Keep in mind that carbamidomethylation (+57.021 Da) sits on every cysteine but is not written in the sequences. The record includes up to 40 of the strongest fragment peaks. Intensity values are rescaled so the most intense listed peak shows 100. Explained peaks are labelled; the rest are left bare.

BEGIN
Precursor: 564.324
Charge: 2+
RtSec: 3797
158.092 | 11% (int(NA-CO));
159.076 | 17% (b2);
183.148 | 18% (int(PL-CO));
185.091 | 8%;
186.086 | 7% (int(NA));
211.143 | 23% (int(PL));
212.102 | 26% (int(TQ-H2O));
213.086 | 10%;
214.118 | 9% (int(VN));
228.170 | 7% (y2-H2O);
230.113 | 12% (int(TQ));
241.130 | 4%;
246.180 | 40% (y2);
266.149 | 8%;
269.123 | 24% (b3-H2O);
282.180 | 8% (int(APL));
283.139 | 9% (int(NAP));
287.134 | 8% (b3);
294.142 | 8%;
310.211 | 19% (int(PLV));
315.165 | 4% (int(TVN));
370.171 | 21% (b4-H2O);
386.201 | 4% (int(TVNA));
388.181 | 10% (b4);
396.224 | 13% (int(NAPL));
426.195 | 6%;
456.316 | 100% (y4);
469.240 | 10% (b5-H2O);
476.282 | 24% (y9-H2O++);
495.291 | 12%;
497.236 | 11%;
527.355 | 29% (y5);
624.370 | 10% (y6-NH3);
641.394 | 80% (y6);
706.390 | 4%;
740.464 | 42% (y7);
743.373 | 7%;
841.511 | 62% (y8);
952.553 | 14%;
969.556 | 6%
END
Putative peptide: GTQTVNAPLVK
Assignment confidence: 75%
Alternative assignments: something unlisted (confidence 25%)
Observed mass: 1126.633 Da

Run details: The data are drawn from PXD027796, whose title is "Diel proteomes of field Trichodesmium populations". Sample details: organism: Trichodesmium; material: colonies of mixed morphology; setting: open ocean surface, subtropical Atlantic; extract: SDS protein extract, tryptic digest. Digestion: trypsin. MS/MS acquired on Q Exactive HF.